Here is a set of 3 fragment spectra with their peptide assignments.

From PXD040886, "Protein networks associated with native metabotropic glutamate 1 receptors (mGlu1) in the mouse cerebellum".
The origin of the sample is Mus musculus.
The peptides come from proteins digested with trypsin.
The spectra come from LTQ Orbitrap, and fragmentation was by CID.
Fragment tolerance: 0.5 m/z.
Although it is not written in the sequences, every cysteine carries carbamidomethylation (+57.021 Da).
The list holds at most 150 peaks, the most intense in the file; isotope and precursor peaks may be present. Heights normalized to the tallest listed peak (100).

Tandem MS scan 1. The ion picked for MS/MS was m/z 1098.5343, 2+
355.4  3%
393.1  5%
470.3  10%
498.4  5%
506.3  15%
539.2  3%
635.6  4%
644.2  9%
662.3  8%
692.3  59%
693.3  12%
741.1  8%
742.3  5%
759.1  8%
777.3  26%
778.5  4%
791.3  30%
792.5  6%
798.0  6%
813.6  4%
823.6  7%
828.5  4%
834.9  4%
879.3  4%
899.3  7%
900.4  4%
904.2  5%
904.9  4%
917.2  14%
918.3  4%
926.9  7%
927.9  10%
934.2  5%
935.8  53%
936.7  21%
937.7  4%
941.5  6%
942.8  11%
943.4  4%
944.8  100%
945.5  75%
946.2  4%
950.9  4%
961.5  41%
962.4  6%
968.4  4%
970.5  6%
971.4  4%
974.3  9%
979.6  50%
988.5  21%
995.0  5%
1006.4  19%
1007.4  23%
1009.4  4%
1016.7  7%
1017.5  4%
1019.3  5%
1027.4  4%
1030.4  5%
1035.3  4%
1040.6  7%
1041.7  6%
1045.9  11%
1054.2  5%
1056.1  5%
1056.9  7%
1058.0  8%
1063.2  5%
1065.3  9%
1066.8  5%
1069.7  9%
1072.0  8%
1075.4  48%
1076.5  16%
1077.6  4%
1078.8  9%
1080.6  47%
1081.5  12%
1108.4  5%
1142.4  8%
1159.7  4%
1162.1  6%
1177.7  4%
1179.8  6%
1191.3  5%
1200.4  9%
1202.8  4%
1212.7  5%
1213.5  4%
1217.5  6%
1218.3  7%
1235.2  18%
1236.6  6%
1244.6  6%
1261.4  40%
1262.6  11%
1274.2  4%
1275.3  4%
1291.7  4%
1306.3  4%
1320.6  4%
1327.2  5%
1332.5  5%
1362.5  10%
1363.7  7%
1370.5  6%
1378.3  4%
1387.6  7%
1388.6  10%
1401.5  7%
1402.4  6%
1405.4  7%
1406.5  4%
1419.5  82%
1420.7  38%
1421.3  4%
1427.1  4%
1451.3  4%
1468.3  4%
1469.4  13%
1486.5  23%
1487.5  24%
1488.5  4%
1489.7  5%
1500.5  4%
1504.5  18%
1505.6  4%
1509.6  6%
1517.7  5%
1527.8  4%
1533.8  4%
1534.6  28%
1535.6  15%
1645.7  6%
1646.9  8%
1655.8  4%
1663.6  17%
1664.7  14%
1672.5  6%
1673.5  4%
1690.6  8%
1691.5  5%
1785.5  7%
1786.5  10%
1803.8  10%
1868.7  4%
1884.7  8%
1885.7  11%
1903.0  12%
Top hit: YGSPQEDGTWNGLVGELVFK
Reliability: very high
Other contenders: none in contention
Precursor error: +0.2 ppm
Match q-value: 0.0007
Annotation: 393.1 is y3+; 506.3 is y4+; 644.2 is b6-H2O+; 662.3 is b6+; 692.3 is y6+; 693.3 is y6+ isotope; 759.1 is b7-H2O+; 777.3 is b7+; 778.5 is b7+ isotope; 791.3 is y7+; 792.5 is y7+ isotope; 917.2 is b9-H2O+; 935.8 is y17-H2O++; 943.4 is y9-H2O+; 944.8 is y17++; 961.5 is y9+; 962.4 is y9+ isotope; 979.6 is y18-H2O++; 988.5 is y18++; 1075.4 is y10+; 1076.5 is y10+ isotope; 1217.5 is b11-H2O+; 1218.3 is b11-NH3+; 1235.2 is b11+; 1244.6 is y11-NH3+; 1261.4 is y11+; 1262.6 is y11+ isotope; 1274.2 is b12-H2O+; 1275.3 is b12-NH3+; 1362.5 is y12+; 1387.6 is b13-H2O+; 1388.6 is b13-NH3+; 1401.5 is y13-H2O+; 1402.4 is y13-H2O+ isotope; 1405.4 is b13+; 1406.5 is b13+ isotope; 1419.5 is y13+; 1420.7 is y13+ isotope; 1486.5 is b14-H2O+; 1487.5 is b14-NH3+; 1488.5 is b14-NH3+ isotope; 1504.5 is b14+; 1505.6 is b14+ isotope; 1534.6 is y14+; 1535.6 is y14+ isotope; 1645.7 is y15-H2O+; 1663.6 is y15+; 1664.7 is y15+ isotope; 1672.5 is b16-H2O+; 1690.6 is b16+; 1691.5 is b16+ isotope; 1786.5 is b17-NH3+; 1803.8 is b17+; 1884.7 is b18-H2O+; 1885.7 is b18-NH3+

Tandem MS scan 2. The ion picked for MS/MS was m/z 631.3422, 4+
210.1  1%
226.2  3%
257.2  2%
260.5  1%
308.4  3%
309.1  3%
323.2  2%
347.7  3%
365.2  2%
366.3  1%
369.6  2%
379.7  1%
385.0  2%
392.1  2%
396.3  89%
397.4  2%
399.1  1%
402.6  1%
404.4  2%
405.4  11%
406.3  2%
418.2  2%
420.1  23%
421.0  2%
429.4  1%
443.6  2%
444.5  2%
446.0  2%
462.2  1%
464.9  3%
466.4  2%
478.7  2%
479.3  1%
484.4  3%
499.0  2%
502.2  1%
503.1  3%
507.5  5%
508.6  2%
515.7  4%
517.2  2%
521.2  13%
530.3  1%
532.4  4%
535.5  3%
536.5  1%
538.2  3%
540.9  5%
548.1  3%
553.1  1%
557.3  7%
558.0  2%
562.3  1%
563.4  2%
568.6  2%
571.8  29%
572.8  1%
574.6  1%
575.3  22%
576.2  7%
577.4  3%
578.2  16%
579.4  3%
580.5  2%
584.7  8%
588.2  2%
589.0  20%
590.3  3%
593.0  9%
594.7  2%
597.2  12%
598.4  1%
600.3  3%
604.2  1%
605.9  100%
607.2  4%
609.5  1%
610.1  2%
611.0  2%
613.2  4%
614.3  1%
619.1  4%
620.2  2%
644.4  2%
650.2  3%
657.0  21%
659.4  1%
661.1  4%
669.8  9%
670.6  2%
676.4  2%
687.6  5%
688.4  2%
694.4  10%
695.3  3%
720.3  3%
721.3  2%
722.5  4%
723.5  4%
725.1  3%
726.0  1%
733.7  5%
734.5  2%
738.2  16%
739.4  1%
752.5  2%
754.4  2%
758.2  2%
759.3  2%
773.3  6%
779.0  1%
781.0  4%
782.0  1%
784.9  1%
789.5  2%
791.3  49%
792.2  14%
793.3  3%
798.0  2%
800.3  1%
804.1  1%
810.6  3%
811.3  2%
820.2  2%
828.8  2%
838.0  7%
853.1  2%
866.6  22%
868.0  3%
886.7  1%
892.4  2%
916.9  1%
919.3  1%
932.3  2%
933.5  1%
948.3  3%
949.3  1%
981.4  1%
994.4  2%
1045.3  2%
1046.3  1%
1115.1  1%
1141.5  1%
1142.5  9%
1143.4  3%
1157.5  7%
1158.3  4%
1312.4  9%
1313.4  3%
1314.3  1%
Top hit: GLPPPLPQQQQQPPPQPPPQQPK
Reliability: very high
Other contenders: none in contention
Precursor error: -1.8 ppm
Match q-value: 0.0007
Annotation: 396.3 is y7++; 575.3 is b6+; 576.2 is b6+ isotope; 593.0 is b11++; 597.2 is y5+; 598.4 is y5+ isotope; 605.9 is y11++; 657.0 is b12++; 669.8 is y12++; 694.4 is y6+; 695.3 is y6+ isotope; 791.3 is y7+; 792.2 is y7+ isotope; 798.0 is y14++; 866.6 is b16++; 1312.4 is b12+; 1313.4 is b12+ isotope

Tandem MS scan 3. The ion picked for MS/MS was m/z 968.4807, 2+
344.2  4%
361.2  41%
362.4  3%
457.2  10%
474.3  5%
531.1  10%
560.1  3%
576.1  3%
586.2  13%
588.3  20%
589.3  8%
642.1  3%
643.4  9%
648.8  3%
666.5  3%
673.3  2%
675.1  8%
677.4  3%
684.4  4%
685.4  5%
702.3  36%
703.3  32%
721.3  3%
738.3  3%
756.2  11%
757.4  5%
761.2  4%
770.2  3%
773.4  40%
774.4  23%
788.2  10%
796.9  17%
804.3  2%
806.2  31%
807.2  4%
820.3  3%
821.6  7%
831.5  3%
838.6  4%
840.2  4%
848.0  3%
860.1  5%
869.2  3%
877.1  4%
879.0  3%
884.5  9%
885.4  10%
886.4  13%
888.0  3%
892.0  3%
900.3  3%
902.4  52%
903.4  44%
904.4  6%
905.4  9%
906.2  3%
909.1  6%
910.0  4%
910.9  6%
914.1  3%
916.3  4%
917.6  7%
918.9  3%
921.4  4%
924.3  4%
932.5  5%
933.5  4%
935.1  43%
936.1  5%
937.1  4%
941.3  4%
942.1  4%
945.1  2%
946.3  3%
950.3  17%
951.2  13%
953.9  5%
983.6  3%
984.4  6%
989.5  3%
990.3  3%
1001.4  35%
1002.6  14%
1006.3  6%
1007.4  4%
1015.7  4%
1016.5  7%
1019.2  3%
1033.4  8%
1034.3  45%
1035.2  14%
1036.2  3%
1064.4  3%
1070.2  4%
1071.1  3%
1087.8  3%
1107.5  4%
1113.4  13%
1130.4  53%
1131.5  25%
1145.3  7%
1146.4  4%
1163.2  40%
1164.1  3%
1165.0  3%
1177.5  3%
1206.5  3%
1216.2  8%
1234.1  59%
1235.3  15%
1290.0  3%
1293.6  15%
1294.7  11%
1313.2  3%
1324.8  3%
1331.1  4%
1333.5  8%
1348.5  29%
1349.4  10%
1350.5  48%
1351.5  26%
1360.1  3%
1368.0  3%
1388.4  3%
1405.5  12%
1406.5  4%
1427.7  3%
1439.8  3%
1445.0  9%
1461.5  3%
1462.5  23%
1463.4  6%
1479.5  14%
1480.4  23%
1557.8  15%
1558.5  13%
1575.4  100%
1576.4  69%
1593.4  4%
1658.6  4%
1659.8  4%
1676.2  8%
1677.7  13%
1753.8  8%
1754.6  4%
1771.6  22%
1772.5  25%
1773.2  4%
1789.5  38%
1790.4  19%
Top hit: DEVIEGYEVEANGGITIK
Reliability: very high
Other contenders: none in contention
Precursor error: -0.2 ppm
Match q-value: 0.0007
Annotation: 361.2 is y3+; 362.4 is y3+ isotope; 457.2 is b4+ or y4-NH3+; 474.3 is y4+; 531.1 is y5+; 586.2 is b5+; 588.3 is y6+; 589.3 is y6+ isotope; 702.3 is y7+; 756.2 is y8-NH3+; 773.4 is y8+; 774.4 is y8+ isotope; 788.2 is b7-H2O+; 796.9 is y15++; 806.2 is b7+; 807.2 is b7+ isotope; 902.4 is y9+; 935.1 is b8+; 936.1 is b8+ isotope; 984.4 is y10-NH3+; 1001.4 is y10+; 1002.6 is y10+ isotope; 1034.3 is b9+; 1035.2 is b9+ isotope; 1113.4 is y11-NH3+; 1130.4 is y11+; 1131.5 is y11+ isotope; 1145.3 is b10-H2O+; 1146.4 is b10-H2O+ isotope; 1163.2 is b10+; 1164.1 is b10+ isotope; 1216.2 is b11-H2O+; 1234.1 is b11+; 1235.3 is b11+ isotope; 1293.6 is y12+; 1294.7 is y12+ isotope; 1333.5 is y13-NH3+; 1348.5 is b12+; 1349.4 is b12+ isotope; 1350.5 is y13+; 1351.5 is y13+ isotope; 1388.4 is b13-NH3+; 1405.5 is b13+; 1406.5 is b13+ isotope; 1461.5 is y14-H2O+; 1462.5 is b14+; 1463.4 is b14+ isotope; 1479.5 is y14+; 1558.5 is b15-NH3+; 1575.4 is b15+; 1576.4 is b15+ isotope; 1658.6 is b16-H2O+; 1659.8 is b16-H2O+ isotope; 1771.6 is b17-H2O+; 1772.5 is b17-H2O+ isotope; 1789.5 is b17+; 1790.4 is b17+ isotope